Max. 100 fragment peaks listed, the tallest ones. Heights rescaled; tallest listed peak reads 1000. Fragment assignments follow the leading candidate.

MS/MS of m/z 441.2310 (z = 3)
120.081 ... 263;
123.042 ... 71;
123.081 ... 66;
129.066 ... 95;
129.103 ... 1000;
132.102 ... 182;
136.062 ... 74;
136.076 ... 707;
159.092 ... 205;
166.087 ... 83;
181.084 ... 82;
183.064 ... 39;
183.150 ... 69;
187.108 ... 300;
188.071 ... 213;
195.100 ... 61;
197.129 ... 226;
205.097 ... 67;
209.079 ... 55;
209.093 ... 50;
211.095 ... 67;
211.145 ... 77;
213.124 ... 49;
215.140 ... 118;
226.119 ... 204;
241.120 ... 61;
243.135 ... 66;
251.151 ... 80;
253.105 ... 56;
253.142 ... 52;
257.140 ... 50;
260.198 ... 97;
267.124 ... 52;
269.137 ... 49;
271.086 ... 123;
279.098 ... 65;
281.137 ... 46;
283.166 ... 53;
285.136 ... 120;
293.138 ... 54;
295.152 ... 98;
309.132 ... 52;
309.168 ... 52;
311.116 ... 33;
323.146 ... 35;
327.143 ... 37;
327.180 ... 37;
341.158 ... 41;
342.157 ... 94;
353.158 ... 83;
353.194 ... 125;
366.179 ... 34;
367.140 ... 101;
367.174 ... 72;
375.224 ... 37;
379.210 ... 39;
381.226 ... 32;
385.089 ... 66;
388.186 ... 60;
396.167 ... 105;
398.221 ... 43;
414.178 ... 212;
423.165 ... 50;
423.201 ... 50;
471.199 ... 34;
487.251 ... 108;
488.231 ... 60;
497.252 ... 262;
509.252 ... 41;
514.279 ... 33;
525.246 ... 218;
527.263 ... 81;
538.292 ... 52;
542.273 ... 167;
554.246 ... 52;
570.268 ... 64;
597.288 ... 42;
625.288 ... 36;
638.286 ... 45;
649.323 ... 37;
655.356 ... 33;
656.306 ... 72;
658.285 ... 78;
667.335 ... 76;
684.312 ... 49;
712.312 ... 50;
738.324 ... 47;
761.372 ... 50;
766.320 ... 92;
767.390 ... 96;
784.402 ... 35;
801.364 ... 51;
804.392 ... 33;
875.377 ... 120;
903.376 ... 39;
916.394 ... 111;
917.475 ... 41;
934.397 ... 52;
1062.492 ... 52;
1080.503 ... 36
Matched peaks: y1+ +L = 132.102, y2+ +K = 260.198, y3+ +D = 375.224, y4+ +Y = 538.292, y5+ +E = 667.335, y7+ +HL = 917.475, b4+ = 542.273, b5+ +L = 655.356, b6+ +E = 784.402, b8+ +YD = 1062.492, y5-H2O+ = 649.323, b2-NH3+ = 241.120, b3-NH3+ = 388.186, b4-NH3+ = 525.246, a4+ = 514.279, internal EFH-H2O = 396.167, internal FHL = 398.221, internal EFH = 414.178, internal EFHL = 527.263, immonium F = 120.081, immonium Y = 136.076
Sequences that fit:
1. KEFHLEYDKL: 0.99
Modified residues: none
Mass error: -0.2 ppm
Explained intensity: 27%
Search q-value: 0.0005
Protein match: CCR4-NOT transcription complex subunit 2 (CNOT2, Q9NZN8)
Protein's organism: Homo sapiens
Precursor neutral mass: 1320.671 Da
Order taken from the database: K1-F3

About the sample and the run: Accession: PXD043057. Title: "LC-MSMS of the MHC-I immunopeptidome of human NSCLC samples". In terms of species, the sample is from Homo sapiens. Recorded for this sample: material: lung tumor tissue; clinical group: non-small cell lung carcinoma; extract: MHC class I immunoprecipitation (W6/32), eluted peptides. Peptides analyzed as is, no protease digest. MS used: orbitrap.